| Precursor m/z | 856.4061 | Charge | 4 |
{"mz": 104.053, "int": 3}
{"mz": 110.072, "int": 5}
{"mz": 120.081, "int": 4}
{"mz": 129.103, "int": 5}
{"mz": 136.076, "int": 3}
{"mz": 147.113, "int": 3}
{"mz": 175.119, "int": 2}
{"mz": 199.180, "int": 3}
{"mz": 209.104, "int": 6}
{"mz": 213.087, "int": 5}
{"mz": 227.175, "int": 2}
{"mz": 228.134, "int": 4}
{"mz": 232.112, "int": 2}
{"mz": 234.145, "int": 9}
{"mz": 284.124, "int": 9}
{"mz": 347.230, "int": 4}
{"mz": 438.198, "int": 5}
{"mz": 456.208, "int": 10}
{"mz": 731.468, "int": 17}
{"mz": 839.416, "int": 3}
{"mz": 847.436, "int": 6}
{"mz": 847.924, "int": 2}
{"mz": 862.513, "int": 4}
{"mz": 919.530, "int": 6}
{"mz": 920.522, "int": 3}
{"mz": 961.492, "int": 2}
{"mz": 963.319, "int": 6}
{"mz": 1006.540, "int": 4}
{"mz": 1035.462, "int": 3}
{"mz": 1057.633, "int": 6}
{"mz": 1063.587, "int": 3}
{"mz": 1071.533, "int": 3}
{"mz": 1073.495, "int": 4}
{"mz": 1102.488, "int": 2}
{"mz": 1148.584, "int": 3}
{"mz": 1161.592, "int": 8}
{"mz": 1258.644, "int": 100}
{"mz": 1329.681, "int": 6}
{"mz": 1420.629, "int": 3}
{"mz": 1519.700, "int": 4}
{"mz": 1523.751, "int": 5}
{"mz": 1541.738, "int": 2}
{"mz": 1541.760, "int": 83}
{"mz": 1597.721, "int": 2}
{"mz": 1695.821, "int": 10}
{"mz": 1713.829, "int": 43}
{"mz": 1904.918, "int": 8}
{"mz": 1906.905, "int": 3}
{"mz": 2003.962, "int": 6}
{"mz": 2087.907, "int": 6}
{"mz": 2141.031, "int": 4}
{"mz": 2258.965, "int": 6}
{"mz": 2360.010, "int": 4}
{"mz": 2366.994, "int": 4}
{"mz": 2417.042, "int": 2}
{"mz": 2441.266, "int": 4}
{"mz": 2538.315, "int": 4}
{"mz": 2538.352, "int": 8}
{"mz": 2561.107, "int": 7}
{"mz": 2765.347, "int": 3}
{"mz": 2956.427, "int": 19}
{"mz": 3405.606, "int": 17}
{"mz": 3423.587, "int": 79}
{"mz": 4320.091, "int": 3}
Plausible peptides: no reliable match
Observed mass: 3421.595 Da

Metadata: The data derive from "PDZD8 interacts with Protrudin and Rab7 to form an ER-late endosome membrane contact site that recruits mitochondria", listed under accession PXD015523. Biological source: Homo sapiens. Experimental condition: strain: HCT116; material: cells; treatment: DSP crosslinking; extract: immunoprecipitation, on-bead tryptic digest. The peptides result from digestion with trypsin. The measurements were made on Q Exactive Plus. Peaks come from MaxQuant's processed lists, in which most multiply charged fragments are given as 1+.